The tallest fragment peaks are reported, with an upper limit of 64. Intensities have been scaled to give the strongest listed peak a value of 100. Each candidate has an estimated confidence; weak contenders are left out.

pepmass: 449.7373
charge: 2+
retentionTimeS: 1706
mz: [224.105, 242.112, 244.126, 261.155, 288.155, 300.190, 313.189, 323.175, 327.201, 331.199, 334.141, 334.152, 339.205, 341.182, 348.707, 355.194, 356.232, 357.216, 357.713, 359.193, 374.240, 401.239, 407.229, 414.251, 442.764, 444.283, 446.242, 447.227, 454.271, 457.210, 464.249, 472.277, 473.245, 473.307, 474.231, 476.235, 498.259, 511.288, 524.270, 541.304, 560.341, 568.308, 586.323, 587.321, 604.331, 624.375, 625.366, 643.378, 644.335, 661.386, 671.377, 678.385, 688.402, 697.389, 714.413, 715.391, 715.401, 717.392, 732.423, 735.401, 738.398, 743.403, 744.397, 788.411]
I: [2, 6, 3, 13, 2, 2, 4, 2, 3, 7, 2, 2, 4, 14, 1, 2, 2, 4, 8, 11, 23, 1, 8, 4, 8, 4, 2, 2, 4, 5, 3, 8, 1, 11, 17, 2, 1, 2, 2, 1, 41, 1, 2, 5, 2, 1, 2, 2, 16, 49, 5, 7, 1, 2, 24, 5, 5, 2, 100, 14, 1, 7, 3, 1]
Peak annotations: y3 +YPK at 407.229, y6 +GTL at 678.385, y7 +G at 735.401, y5-17 at 604.331, y7-18 at 717.392, b5-18 at 474.231
Match: YGGTLYPK (highly likely, 90%)
Formula: C43H63N9O12
Theoretical neutral mass: 897.4596 Da
Precursor error: +0.5 ppm
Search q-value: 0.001
Organism: Phocaeicola dorei
Precursor neutral mass: 897.460 Da

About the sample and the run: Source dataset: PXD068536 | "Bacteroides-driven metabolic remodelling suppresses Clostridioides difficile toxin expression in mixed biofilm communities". Sample from Phocaeicola dorei CL02T00C15. Conditions of this sample: strain: CL02T00C15; medium: SAB+ broth. Protein cleavage by trypsin. What were the spectra measured on? timsTOF Pro.